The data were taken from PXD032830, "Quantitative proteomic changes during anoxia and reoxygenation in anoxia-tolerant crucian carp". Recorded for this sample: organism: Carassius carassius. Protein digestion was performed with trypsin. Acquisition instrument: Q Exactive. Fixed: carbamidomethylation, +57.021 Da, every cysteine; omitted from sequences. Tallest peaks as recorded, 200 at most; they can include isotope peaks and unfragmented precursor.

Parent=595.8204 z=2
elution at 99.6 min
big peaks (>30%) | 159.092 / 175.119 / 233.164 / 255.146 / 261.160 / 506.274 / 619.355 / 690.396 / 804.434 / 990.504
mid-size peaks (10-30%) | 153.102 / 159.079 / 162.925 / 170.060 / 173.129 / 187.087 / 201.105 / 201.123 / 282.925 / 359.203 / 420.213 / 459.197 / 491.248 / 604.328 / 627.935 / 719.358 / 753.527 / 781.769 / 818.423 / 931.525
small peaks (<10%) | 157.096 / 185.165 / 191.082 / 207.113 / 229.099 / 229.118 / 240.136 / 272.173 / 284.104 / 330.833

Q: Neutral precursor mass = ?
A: The calculation (m/z − 1.00728) × 2 returns 1189.626 Da.

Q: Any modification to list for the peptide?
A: The answer is no.

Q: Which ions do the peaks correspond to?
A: 175.119 is y(1)+ | 272.173 is y(2)+ | 359.203 is y(3)+ | 506.274 is y(4)+ | 619.355 is y(5)+ | 690.396 is y(6)+ | 804.434 is y(7)+ | 990.504 is y(8)+ | 201.123 is b(2)+ | 255.146 is y(2)-NH3+ | 173.129 is a(2)+ | 233.164 is internal LF-CO | 261.160 is internal LF | 159.092 is Imm-W

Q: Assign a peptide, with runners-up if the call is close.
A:
- VTWNALFSPR [99%]

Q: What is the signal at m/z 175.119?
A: m/z 175.119 is y(1)+: the last residue (R), charge 1+.